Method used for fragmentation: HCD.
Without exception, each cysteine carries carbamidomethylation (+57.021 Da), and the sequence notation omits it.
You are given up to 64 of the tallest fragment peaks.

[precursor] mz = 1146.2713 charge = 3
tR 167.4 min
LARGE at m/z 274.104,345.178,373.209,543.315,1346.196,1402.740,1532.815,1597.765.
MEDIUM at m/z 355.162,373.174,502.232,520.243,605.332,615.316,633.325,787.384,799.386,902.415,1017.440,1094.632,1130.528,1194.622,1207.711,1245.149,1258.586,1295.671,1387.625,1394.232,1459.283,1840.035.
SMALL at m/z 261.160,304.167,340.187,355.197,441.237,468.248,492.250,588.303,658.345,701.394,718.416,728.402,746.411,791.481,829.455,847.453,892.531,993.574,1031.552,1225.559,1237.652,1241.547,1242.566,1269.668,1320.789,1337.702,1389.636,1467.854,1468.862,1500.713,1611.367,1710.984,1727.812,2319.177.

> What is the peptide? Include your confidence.
SEGVFLLTTTPRPVIVEPLEQLDDEDGLPEK
Estimated probability: 99%

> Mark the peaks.
  261.160 int. FL
  274.104 b3
  304.167 int. GVF
  340.187 int. EPL
  345.178 a4
  355.162 b4-18
  355.197 y3-18
  373.174 b4
  373.209 y3
  468.248 int. PLEQ
  492.250 a5
  502.232 b5-18
  520.243 b5
  543.315 y5
  605.332 a6
  615.316 b6-18
  633.325 b6
  658.345 y6
  718.416 a7
  728.402 b7-18
  746.411 b7
  787.384 y7
  799.386 y14(2+)
  829.455 b8-18
  847.453 b8
  902.415 y8
  1017.440 y9
  1031.552 b10-18
  1130.528 y10
  1194.622 y21(2+)
  1245.149 y22(2+)
  1258.586 y11
  1295.671 y23(2+)
  1346.196 y24(2+)
  1387.625 y12
  1394.232 y25-17(2+)
  1402.740 y25(2+)
  1459.283 y26(2+)
  1500.713 y13
  1597.765 y14
  1710.984 b16
  1840.035 b17

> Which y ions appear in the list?
y3, y5, y6, y7, y8, y9, y10, y11, y12, y13, y14, y21, y22, y23, y24, y25 and y26.

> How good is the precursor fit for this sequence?
From the calculated m/z, 1146.2626, an error of +7.6 ppm follows.

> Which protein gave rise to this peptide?
Splicing factor, proline- and glutamine-rich (SFPQ, P23246), residues 432 to 462.

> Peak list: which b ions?
b3, b4, b5, b6, b7, b8, b16 and b17.